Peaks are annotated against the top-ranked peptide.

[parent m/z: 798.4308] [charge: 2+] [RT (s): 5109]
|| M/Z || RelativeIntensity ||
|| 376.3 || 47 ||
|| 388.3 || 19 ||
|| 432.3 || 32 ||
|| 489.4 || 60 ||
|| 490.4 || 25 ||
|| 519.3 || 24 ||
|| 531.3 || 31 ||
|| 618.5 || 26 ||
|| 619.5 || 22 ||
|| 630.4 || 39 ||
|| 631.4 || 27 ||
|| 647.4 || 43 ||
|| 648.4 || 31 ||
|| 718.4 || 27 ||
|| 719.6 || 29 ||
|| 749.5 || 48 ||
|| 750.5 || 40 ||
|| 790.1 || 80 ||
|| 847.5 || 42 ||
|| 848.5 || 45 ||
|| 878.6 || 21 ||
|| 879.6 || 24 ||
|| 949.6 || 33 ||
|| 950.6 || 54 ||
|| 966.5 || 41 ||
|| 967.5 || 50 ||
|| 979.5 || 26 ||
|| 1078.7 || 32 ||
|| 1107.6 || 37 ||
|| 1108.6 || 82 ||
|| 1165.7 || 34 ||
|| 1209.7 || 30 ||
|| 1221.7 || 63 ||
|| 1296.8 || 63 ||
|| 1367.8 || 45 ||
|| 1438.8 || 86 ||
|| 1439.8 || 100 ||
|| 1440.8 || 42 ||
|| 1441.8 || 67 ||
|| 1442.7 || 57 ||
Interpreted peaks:
376.3 → y1
489.4 → y2
618.5 → y3
749.5 → y4
878.6 → y5
949.6 → y6
388.3 → b2
519.3 → b3
647.4 → b4
718.4 → b5
847.5 → b6
1107.6 → b8
630.4 → b4-17
490.4 → y2 M+1
Proposed peptides: {"[TMT6plex]-ASMQAEMELK[TMT6plex]": "99%"}
Molecular formula: C62[13C]8H120N14[15N]2O21S2
Precursor error: +0.4 ppm
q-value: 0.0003
From protein: Differentially expressed in FDCP 6 homolog (DEF6, Q9H4E7)
Location: 408-417
Protein's organism: Homo sapiens
Neutral mass: 1594.847 Da
Stretches of unproven order: A1-S2

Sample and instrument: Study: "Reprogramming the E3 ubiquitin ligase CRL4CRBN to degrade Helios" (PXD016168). Derived from Homo sapiens. Sample conditions: run type: fraction series; strain: Jurkat; material: cells; health: T-cell acute lymphoblastic leukemia cell line; time: 4 hours; tmt channels: vehicle (DMSO) x3, ALV1 1 µM, ALV2 1 µM; fraction: 23. The enzyme used for digestion was trypsin. Instrument: Orbitrap Fusion Lumos; fragmentation: CID. Fragment tolerance: 0.5 m/z.